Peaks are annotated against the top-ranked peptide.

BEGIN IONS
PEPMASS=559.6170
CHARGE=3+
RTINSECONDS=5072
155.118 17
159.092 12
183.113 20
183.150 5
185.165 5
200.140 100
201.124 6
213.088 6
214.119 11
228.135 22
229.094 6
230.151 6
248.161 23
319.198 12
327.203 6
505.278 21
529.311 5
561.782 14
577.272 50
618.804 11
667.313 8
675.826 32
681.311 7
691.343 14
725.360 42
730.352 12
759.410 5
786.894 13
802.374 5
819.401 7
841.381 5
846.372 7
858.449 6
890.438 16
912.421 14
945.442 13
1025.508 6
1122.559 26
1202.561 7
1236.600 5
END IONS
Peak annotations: no ion series assigned
Match: unknown
Neutral mass: 1675.829 Da

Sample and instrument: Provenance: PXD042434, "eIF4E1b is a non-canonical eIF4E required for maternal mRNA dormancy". The sample was obtained from Danio rerio. Proteolysis: trypsin. The method of fragmentation was HCD.